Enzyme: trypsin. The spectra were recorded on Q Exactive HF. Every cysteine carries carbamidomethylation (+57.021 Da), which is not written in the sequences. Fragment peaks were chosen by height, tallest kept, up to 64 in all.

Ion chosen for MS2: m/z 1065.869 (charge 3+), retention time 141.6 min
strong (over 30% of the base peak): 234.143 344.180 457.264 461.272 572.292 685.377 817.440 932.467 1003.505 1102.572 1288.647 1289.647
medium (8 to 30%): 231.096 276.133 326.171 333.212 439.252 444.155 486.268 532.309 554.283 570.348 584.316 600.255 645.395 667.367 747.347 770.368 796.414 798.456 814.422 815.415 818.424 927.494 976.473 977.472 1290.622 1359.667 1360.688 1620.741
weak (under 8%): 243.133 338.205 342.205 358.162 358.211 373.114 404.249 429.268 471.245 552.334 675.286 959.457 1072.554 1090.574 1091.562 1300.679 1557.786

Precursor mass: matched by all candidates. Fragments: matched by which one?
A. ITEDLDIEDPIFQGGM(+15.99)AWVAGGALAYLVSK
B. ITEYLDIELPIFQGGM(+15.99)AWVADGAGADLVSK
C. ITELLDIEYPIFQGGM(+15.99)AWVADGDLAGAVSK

(C)
The b and y ion matches total 5 for A, 13 for B and 18 for C.

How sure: 99%
Peak assignments:
  231.10 int. TE
  234.14 y2
  243.13 int. EL
  276.13 int. FQ
  326.17 b3-18
  333.21 y3
  344.18 b3
  358.16 int. DIE
  358.21 int. PIF
  404.25 y4
  429.27 a4
  439.25 b4-18
  457.26 b4
  461.27 y5
  471.25 int. ELLD
  486.27 int. PIFQ
  532.31 y6
  552.33 b5-18
  570.35 b5
  645.40 y7
  667.37 b6-18
  685.38 b6
  798.46 b7
  817.44 y9
  927.49 b8
  932.47 y10
  1003.51 y11
  1072.55 b9-18
  1090.57 b9
  1102.57 y12
  1288.65 y13
  1289.65 y13+i